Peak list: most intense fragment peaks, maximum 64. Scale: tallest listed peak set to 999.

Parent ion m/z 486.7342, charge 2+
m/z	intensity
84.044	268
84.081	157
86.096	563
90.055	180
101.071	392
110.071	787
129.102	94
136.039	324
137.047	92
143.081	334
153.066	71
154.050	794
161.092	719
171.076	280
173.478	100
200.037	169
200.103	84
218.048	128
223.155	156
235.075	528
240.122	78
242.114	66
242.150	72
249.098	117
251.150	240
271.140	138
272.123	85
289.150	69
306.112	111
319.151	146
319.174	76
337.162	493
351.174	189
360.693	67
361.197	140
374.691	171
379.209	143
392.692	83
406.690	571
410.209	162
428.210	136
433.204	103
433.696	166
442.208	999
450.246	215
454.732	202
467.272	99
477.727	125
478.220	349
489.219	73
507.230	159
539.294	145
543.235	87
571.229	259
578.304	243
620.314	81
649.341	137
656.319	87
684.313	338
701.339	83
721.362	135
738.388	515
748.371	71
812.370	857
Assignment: SM[Oxidation]AQHLQAA [confident, 99%]
PTMs: oxidation on M2
Theoretical neutral mass: 971.4495 Da
Matched intensity: 74%
Bonds covered: 7 of 8
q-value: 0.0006
Protein match: Nuclear pore complex protein Nup205 (NUP205, Q92621)
Location: 1634-1642
Order not shown by the fragments: S1-M2
Peak labels: 84.044 imm. Q-NH3, 86.096 imm. L/I, 90.055 y1, 101.071 imm. Q, 110.071 imm. H, 143.081 y2-H2O, 161.092 y2, 171.076 b2-CH4SO, 200.103 int AQ, 223.155 int HL-CO, 235.075 b2, 242.114 b3-CH4SO, 242.150 int LQ, 251.150 int HL, 271.140 y3-H2O, 272.123 y3-NH3, 289.150 y3, 306.112 b3, 337.162 int AQH, 379.209 int QHL, 406.690 b7²⁺, 433.204 b8-H2O²⁺, 433.696 b8-NH3²⁺, 442.208 b8²⁺, 450.246 int AQHL, 454.732 precursor-CH4SO²⁺, 477.727 precursor-H2O²⁺, 478.220 precursor-NH3²⁺, 507.230 b5-CH4SO, 539.294 y5, 543.235 a5, 571.229 b5, 620.314 b6-CH4SO, 656.319 a6, 684.313 b6, 721.362 y7-NH3, 738.388 y7, 748.371 b7-CH4SO, 812.370 b7

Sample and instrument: In terms of species, the sample is from Homo sapiens. The sample: run type: fraction series; strain: SK-N-MC expressing HLA-A*02:01; material: cells; health: Ewing sarcoma; treatment: interferon gamma; dose: 100 IU/mL; time: 24 h; extract: HLA class I peptides (bb7.2 immunoprecipitation); fraction: 1. A protease was not used on the sample before the peptides were measured. Measured on Orbitrap Fusion (HCD).